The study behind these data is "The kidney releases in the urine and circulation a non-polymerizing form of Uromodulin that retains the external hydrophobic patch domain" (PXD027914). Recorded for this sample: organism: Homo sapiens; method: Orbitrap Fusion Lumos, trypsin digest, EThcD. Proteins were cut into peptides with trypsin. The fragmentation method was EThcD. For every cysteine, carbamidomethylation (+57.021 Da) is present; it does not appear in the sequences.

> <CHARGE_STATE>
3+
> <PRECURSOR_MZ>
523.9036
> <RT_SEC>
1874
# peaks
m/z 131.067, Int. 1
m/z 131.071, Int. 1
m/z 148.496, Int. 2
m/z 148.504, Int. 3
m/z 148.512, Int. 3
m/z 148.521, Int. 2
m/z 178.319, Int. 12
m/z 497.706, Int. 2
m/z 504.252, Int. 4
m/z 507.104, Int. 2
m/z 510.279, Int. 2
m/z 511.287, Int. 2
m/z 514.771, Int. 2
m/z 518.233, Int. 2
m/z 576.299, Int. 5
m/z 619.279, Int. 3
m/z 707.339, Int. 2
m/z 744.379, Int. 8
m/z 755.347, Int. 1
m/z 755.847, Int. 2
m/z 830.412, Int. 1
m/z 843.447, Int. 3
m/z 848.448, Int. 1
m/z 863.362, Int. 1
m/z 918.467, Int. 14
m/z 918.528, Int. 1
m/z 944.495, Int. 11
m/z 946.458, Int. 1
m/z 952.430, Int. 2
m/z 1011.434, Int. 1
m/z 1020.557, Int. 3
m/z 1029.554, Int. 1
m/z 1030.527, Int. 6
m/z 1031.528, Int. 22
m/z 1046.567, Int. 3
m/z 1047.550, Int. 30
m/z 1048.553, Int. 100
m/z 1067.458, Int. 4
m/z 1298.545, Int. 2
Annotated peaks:
576.299 y6
707.339 y7 +M
952.430 z9
1067.458 z10 +D
863.362 b7
497.706 b8^2 +M
504.252 c4
619.279 c5 +D
1011.434 c8 +NFM
1298.545 c11 +SAE
518.233 precursor-NH3^3
Putative peptide: DTNRDNFMSAEAAK [very likely]
Theoretical neutral mass: 1568.6889 Da
Matched intensity: 10%
Backbone bonds with an ion: 5 of 13
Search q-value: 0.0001
Observed mass: 1568.689 Da